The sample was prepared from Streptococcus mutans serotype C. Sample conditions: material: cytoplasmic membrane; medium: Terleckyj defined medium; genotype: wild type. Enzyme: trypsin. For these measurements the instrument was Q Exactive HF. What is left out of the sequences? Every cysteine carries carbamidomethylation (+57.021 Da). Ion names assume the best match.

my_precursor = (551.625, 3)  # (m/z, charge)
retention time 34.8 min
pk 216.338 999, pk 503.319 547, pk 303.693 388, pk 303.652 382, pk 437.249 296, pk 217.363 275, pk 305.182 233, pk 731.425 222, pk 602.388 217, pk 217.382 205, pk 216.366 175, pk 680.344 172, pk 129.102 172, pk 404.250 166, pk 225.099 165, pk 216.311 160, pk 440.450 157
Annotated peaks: 305.182 y3 +SAK; 404.250 y4 +V; 503.319 y5 +V; 602.388 y6 +V; 731.425 y7 +E; 225.099 b2 +HS; 437.249 b4 +VL; 680.344 b6 +QD; 129.102 y1-H2O
Peptide: HSVLQDNQEVVVSAK (prob. 0.99)
Modified residues: none | Chemical formula: C70H117N21O25 | Matched intensity: 44% | Backbone bonds with an ion: 8 of 14 | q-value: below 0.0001 | Species: Streptococcus mutans | Measured neutral mass: 1651.853 Da